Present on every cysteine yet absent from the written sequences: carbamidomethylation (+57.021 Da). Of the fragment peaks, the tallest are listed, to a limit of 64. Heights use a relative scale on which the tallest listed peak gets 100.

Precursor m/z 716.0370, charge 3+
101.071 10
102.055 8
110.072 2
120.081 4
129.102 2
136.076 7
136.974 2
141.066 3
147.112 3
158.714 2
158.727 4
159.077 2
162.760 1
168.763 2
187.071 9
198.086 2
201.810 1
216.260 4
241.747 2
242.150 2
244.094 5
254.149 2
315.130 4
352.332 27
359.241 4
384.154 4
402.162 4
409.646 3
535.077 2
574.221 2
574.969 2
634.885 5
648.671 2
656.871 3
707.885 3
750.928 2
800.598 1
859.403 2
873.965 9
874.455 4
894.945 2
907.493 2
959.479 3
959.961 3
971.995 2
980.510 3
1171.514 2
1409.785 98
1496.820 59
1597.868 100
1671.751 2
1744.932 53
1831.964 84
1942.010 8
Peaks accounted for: 359.241 y3 +IAR | 656.871 y11^2 | 1409.785 y12 +P | 1496.820 y13 +S | 1597.868 y14 +T | 1744.932 y15 +F | 1831.964 y16 +S | 980.510 y17^2 +Q | 187.071 b2 +AD | 315.130 b3 +Q | 402.162 b4 +S | 1942.010 y17-18 | 971.995 y17-17^2 | 384.154 b4-18 | 159.077 a2 | 244.094 int(DQ) | 101.071 imm Q | 120.081 imm F
Sequences that fit:
1. ADQSFTSPPPRDFLLDIAR [fairly confident]
Calculated mass: 2145.0855 Da
Precursor mass error: +1.7 ppm
Matched intensity: 78%
Backbone bonds with an ion: 8 of 18
Measured neutral mass: 2145.089 Da

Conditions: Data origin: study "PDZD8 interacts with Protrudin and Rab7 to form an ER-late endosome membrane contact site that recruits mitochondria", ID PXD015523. The material is from Homo sapiens. The study identifies interaction partners of the ER protein PDZD8 and of Protrudin (ZFYVE27) to characterise an ER–late endosome membrane contact site. Endogenous proteins were immunoprecipitated from crosslinked HCT116 cells with anti-PDZD8 or anti-Protrudin antibodies, or without antibody as control, in three biological replicates each, and analysed by label-free mass spectrometry. Proteins were proteolysed with trypsin. These spectra were measured on Q Exactive Plus. Charge deconvolution was applied to those fragments whose charge was readable.